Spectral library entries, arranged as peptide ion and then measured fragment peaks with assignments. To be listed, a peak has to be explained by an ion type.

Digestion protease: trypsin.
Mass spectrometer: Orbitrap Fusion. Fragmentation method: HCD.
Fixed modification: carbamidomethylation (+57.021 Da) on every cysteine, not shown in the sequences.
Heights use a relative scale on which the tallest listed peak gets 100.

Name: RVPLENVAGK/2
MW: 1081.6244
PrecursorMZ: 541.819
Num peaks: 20
129.102 100 y1-H2O
130.086 33 y1-NH3
147.113 67 y1
186.123 24 y2-H2O
187.107 11 y2-NH3
204.134 76 y2
256.177 14 b2
258.145 15 y3-NH3
275.171 57 y3
355.202 10 b6^2+
466.314 10 b4
533.307 14 p-NH3^2+
595.356 16 b5
709.399 65 b6
780.473 28 a7
808.467 42 b7
827.460 10 y8
851.510 22 a8
879.504 51 b8
936.525 26 b9
Assignment confidence: very strong

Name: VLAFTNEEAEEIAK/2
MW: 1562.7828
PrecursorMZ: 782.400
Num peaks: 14
147.112 42 y1
185.164 100 a2
200.139 12 y2-H2O
201.123 47 y2-NH3
213.159 91 b2
218.150 34 y2
284.197 38 b3
660.355 14 y6
789.393 19 y7
918.441 12 y8
1032.487 19 y9
1133.530 36 y10
1280.598 20 y11
1351.635 26 y12
Assignment confidence: very strong

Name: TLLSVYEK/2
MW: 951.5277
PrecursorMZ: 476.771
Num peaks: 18
129.102 9 y1-H2O
130.086 5 y1-NH3
136.076 16 immonium Y
147.113 10 y1
173.128 2 internal-LS-CO
187.144 100 a2
197.128 3 b2-H2O
201.123 5 internal-LS
215.139 24 b2
258.145 6 y2-H2O
276.155 7 y2
293.113 3 internal-YE
350.171 2 internal-SVY
439.218 14 y3
538.286 5 y4
625.318 18 y5
720.392 2 y6-H2O
738.402 41 y6
Assignment confidence: very strong